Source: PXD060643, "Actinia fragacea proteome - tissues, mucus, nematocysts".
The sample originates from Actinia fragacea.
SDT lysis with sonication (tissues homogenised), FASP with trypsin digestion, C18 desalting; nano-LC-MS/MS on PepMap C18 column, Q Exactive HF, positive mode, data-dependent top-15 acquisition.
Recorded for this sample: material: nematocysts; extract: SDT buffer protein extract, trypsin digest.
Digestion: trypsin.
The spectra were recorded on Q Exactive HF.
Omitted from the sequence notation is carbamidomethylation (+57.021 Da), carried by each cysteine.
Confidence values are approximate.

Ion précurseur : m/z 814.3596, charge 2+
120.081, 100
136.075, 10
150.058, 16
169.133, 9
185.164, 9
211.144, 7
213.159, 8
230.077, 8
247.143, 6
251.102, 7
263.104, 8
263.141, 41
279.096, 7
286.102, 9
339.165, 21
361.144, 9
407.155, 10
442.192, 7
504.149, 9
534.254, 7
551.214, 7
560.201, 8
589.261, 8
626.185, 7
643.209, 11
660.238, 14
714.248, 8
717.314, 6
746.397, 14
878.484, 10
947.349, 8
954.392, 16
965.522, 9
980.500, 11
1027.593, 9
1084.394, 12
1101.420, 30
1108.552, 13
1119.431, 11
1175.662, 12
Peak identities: 150.058 (y1), 263.141 (y2), 230.077 (b2), 504.149 (b4), 660.238 (b6), 947.349 (b9), 1119.431 (b11), 643.209 (b6-NH3), 714.248 (b7-NH3), 1101.420 (b11-H2O), 185.164 (internal VI-CO), 213.159 (internal VI), 247.143 (internal FV), 120.081 (imm(F))
Best candidate: DNNCGVATDATFVIM
Certainty: secure, 99%
Modifications: only the fixed ones; Monoisotopic mass: 1626.7018 Da; Bond coverage: 7 of 14; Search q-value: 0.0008; From protein: Digestive cysteine proteinase 2-like (LOC116287294, A0A6P8H074); Observed mass: 1626.705 Da